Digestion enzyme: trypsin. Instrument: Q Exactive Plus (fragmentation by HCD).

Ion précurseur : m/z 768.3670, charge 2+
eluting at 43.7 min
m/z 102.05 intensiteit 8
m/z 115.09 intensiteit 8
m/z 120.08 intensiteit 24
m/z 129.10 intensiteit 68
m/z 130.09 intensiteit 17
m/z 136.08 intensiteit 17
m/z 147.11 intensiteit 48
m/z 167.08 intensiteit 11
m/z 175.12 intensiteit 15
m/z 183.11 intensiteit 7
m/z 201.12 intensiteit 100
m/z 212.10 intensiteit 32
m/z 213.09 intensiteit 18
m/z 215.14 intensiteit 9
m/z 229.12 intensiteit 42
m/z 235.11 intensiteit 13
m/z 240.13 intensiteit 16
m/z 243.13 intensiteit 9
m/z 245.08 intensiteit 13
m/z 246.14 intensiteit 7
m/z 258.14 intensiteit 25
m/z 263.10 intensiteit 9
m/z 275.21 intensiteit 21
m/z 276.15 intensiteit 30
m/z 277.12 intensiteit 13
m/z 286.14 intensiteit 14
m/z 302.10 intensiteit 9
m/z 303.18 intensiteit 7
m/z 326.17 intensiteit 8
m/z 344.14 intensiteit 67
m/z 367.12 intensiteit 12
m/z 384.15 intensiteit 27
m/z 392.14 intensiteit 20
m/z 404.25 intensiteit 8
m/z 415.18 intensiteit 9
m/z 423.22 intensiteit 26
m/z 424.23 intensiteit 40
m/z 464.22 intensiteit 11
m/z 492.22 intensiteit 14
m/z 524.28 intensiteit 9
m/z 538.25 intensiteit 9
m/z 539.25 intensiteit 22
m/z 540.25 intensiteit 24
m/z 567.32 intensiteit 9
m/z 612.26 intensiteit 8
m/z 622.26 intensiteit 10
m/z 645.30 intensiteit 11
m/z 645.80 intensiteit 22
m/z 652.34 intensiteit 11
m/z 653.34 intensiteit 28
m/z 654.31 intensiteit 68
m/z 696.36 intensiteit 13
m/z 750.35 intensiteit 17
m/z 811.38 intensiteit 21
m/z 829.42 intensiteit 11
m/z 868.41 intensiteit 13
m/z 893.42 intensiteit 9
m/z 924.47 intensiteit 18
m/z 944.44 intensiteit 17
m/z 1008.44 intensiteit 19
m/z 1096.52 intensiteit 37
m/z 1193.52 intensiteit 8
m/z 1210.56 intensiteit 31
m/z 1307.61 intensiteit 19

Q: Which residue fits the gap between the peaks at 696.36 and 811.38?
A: The spacing comes out at 115.02. That corresponds to aspartate (D), residue mass 115.03.

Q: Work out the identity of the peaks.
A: {"147.11": "y(1) +K", "275.21": "y(2) +K", "404.25": "y(3) +E", "567.32": "y(4) +Y", "696.36": "y(5) +E", "811.38": "y(6) +D", "924.47": "y(7) +I", "1096.52": "y(9) +GD", "1210.56": "y(10) +N", "1307.61": "y(11) +P", "654.31": "y(11)++", "229.12": "b(2) +DL", "326.17": "b(3) +P", "612.26": "b(6) +NGD", "129.10": "y(1)-H2O", "130.09": "y(1)-NH3", "1193.52": "y(10)-NH3", "645.30": "y(11)-H2O++", "645.80": "y(11)-NH3++", "201.12": "a(2)", "212.10": "internal PN", "240.13": "internal EK-H2O", "245.08": "internal DE", "258.14": "internal EK", "344.14": "internal DID", "384.15": "internal PNGD", "102.05": "imm(E)", "136.08": "imm(Y)"}

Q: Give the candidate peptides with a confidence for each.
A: DLPNGDIDEYEKK
How sure: high, 99%
Competing matches: none
Likely co-fragmented peptide: IGDELDSNM[+15.9949]ELQR (2+, m/z 768.36): y(1) 175.12, b(3) 286.14, y(2) 303.18, b(4) 415.18, y(7) 893.42, y(8) 1008.44